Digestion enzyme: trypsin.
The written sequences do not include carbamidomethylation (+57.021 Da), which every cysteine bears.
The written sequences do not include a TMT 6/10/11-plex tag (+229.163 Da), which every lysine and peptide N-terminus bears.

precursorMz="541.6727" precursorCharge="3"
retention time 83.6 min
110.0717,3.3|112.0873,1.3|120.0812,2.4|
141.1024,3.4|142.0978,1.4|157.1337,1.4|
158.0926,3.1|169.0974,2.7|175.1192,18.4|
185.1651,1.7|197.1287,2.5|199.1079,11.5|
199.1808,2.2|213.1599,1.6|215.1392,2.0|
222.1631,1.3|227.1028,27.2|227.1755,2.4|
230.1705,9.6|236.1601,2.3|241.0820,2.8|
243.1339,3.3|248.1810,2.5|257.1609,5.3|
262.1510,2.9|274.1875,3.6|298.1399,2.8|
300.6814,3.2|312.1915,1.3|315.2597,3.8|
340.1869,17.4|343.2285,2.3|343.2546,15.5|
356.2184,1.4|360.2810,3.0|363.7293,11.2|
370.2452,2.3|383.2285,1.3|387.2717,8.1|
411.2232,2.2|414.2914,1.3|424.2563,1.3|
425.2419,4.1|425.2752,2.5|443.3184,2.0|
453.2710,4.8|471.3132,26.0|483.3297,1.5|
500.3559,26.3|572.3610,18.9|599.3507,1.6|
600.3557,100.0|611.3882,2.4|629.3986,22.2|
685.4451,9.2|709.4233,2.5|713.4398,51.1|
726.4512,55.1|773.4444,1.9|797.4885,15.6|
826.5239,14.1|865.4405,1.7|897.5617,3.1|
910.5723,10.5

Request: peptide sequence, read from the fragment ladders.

The precursor appears at m/z 541.6727 with charge 3+; its neutral mass is 1621.996 Da.

The y-ion series, read from the C-terminus, with a start of 19.018 (water plus a proton):
y1 175.1192: +156.1014 = R
y2 274.1875: +99.0683 = V
y3 387.2717: +113.0842 = L/I
y4 500.3559: +113.0842 = L/I
y5 629.3986: +129.0427 = E
y6 726.4512: +97.0526 = P
y7 797.4885: +71.0373 = A
y8 910.5723: +113.0838 = L/I
Difference between MH+ and the last y ion: 712.43 = residues not identified by this step

Take a proton (1.007) as the start and read the b series from the N-terminus:
b1 343.2546: +342.2473 = L/I with the terminal +229.16
b2 471.3132: +128.0586 = Q
b3 600.3557: +129.0425 = E
b4 713.4398: +113.0841 = L/I
b5 826.5239: +113.0841 = L/I
b6 897.5617: +71.0378 = A

The peptide that matches is LQEILAPEIIVR, with a calculated mass of 1621.997 Da. The steps do not tell L from I, so the letters chosen there are not shown by the ladders.

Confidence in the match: very strong, 99%
Annotation: b3 = 600.3557, y6 = 726.4512, b4 = 713.4398, internal PE = 227.1028, y4 = 500.3559, b2 = 471.3132, y5 = 629.3986, a3 = 572.3610, y1 = 175.1192, internal PEI = 340.1869, y7 = 797.4885, b1 = 343.2546, b5 = 826.5239, internal PE-CO = 199.1079, y6²⁺ = 363.7293, y8 = 910.5723, cleaved tag = 230.1705, a4 = 685.4451, y3 = 387.2717, y2-NH3 = 257.1609, internal PEII = 453.2710, a1 = 315.2597, y2 = 274.1875, internal AP-CO = 141.1024, internal EI = 243.1339, y1-NH3 = 158.0926, b6 = 897.5617, internal APE = 298.1399, internal AP = 169.0974, y6-NH3 = 709.4233, y5-H2O = 611.3882, internal IL = 227.1755, y3-NH3 = 370.2452, internal IL-CO = 199.1808, internal LAPE = 411.2232, internal EI-CO = 215.1392, a2 = 443.3184, internal IV-CO = 185.1651, internal IV = 213.1599, y4-NH3 = 483.3297, internal EIL = 356.2184, Imm-R-NH3 = 112.0873